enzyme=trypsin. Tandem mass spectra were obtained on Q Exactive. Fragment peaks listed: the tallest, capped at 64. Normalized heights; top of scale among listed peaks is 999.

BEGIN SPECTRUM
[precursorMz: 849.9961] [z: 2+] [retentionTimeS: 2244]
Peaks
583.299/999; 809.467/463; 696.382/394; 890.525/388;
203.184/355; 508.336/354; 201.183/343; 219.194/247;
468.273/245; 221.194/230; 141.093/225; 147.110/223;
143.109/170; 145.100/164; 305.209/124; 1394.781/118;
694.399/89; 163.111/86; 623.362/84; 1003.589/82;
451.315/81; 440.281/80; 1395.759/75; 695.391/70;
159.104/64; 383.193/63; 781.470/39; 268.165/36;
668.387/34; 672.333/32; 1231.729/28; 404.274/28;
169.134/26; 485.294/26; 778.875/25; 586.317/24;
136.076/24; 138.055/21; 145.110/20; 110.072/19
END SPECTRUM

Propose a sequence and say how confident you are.
(+304.21)-YN(+0.98)ILPVADGK(+304.21) - 99%

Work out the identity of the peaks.
- 583.299: b2
- 809.467: b4
- 696.382: b3
- 890.525: y6
- 508.336: y2
- 468.273: b1
- 305.209: intact tag
- 694.399: y4
- 623.362: y3
- 451.315: y1
- 440.281: a1
- 383.193: PVAD internal
- 781.470: a4
- 268.165: PVA internal
- 668.387: a3
- 136.076: imm(Y)

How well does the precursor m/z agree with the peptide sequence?
Expected m/z 849.9979; deviation -2.2 ppm.

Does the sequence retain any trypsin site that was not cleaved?
There are none.